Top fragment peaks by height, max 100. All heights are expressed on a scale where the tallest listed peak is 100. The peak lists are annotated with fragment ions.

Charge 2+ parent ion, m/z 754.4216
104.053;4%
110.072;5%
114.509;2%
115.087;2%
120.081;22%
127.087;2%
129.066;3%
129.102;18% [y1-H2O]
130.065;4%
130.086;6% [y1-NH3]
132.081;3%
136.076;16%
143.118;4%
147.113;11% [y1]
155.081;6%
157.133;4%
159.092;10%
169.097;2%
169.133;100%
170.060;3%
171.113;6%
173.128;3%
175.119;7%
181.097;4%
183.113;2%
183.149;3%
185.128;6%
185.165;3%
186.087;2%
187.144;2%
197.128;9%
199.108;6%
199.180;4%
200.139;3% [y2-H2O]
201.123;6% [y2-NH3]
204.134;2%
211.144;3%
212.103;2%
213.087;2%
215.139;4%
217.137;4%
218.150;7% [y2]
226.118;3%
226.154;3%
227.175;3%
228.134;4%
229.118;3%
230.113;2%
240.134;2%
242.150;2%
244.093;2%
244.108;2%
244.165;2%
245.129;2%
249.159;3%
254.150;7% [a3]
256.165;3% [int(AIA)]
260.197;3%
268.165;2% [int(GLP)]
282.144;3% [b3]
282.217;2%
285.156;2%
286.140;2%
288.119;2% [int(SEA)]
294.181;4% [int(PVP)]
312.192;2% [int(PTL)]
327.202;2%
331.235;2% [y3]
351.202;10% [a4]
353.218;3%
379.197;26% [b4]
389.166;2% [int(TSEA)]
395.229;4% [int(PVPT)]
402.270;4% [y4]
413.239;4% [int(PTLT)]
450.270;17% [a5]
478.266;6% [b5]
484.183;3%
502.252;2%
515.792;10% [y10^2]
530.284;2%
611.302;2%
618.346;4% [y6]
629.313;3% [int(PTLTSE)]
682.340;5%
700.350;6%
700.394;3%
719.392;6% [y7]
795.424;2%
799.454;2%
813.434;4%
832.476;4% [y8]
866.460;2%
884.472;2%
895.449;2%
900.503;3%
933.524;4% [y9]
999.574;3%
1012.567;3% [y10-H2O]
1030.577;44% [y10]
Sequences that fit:
1. (pyro)-QGLPVPTLTSEAIAK (0.99)
Elemental formula: C68H114N16O22 | Explained intensity: 39% | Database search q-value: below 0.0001 | Taxon: Aliivibrio salmonicida | Observed mass: 1506.829 Da | Order not shown by the fragments: Q1-L3, S10-E11

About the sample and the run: Sample: Aliivibrio salmonicida LFI1238. Digested with trypsin. How were the spectra acquired? On Q Exactive, using HCD.